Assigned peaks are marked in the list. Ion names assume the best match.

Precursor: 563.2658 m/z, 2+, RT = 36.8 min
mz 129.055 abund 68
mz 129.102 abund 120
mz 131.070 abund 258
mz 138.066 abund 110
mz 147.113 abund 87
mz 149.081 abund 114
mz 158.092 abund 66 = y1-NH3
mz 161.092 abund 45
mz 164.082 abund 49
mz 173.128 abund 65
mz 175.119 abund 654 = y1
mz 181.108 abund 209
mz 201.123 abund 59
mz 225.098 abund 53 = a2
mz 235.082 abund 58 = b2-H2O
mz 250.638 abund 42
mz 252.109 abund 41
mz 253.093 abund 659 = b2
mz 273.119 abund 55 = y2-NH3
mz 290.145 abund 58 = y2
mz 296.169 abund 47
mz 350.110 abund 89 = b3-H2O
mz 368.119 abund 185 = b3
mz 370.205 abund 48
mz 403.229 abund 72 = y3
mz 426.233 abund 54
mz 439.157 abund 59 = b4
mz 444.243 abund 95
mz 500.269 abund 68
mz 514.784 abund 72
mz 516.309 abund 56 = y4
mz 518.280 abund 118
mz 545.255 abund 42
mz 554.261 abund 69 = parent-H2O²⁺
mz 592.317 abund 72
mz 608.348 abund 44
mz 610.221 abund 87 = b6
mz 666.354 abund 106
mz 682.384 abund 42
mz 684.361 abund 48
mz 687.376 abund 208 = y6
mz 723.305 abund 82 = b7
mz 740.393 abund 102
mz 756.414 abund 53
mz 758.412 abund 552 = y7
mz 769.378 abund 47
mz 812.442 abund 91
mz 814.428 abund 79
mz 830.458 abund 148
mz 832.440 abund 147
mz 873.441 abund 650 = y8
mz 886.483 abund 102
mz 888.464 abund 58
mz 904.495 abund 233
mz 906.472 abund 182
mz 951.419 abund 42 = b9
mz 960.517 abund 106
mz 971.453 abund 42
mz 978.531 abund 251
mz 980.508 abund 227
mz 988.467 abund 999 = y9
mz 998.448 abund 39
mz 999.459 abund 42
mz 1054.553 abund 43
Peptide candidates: {"HDDAGNLIDR": "99%"}
Modified residues: none | Precursor error: -3.6 ppm | Matched intensity: 54% | Cleavages seen: 8 of 9 | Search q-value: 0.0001 | Protein match: non-specific serine/threonine protein kinase (AXG93_163s1400, A0A176VD59) | Precursor neutral mass: 1124.517 Da

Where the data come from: Origin (species): Marchantia polymorpha. Digestion was done with trypsin. Fragmentation by HCD; spectra measured on Orbitrap Exploris 480.